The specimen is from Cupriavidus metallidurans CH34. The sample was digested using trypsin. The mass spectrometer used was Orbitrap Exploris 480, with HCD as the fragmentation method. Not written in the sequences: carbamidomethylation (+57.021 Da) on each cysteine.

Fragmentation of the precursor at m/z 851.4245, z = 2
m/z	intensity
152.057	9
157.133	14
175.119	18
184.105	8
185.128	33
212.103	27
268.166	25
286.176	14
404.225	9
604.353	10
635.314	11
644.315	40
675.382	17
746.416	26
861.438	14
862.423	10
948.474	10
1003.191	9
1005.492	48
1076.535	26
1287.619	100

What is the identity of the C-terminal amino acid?
R = arginine.

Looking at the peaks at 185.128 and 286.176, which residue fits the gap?
Observed difference: 101.048. Matching residue: threonine (T). Residue mass: 101.048.

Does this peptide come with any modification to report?
None to report.

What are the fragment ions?
175.119,y1
404.225,y3
675.382,y6
746.416,y7
861.438,y8
948.474,y9
1005.492,y10
1076.535,y11
1287.619,y13
644.315,y13++
185.128,b2
286.176,b3
635.314,y13-H2O++
268.166,b3-H2O
157.133,a2
212.103,int. PN

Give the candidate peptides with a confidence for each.
ALTEPNAGSDAASLQTR [near certain]

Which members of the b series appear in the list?
b2 and b3.

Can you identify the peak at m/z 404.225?
Ion y3 is the peak at m/z 404.225: the last 3 residues (QTR), charge 1+.

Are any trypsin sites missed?
Missed cleavages: none.